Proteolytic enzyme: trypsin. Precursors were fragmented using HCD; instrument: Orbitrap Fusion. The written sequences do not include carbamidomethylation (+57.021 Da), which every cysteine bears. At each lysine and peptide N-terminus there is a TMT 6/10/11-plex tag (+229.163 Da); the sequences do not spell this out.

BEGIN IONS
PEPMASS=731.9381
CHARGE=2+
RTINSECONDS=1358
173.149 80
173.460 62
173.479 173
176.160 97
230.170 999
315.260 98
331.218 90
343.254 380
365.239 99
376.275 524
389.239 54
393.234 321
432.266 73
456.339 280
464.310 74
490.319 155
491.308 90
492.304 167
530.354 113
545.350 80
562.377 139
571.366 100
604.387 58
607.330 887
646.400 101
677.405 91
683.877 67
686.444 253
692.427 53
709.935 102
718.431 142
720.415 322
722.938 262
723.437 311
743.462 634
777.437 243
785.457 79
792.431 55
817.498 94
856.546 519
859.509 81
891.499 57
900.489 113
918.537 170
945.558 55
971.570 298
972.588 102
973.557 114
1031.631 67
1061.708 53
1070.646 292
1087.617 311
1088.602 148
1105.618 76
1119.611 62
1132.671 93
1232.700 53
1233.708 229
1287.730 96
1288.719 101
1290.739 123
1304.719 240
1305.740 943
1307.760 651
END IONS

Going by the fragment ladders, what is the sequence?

The precursor m/z of 731.9381 at charge 2+ translates to a neutral mass of 1461.862 Da.

With water plus a proton (19.018) as the starting point, the y ladder from the C-terminus reads:
y1 376.275: +357.257 = K(+229.16)
y2 490.319: +114.044 = N
y4 686.444: +196.125 = possibly P + V
y5 743.462: +57.018 = G
y6 856.546: +113.084 = L/I
y7 971.570: +115.024 = D
y8 1070.646: +99.076 = V
Gap between the last y ion and the whole peptide (MH+): 392.22 = Y with the terminal +229.16

Beginning at a proton (1.007), read the b ions from the N-terminus:
b1 393.234: +392.227 = Y with the terminal +229.16
b2 492.304: +99.070 = V
b3 607.330: +115.026 = D
b4 720.415: +113.085 = L/I
b5 777.437: +57.022 = G
b7 973.557: +196.120 = possibly P + V
Gap between the last b ion and the whole peptide (MH+, less water): 471.30 = possibly K(+229.16) + N

What the steps support is YVDLG<gap 196.120>NK; they leave the rest open. L stands for leucine or isoleucine, which have the same mass.

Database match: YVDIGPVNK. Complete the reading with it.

PV weighs 196.121, for the gap of 196.120.
Whole peptide: calculated 1461.860 Da, measured 1461.862.

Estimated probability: 0.99
Fragment ions: 230.170 = whole tag, 365.239 = a1, 376.275 = y1, 393.234 = b1, 464.310 = a2, 490.319 = y2, 492.304 = b2, 607.330 = b3, 686.444 = y4, 720.415 = b4, 722.938 = p-H2O^2, 723.437 = p-H2O^2 M+1, 743.462 = y5, 777.437 = b5, 856.546 = y6, 945.558 = a7, 971.570 = y7, 973.557 = b7, 1070.646 = y8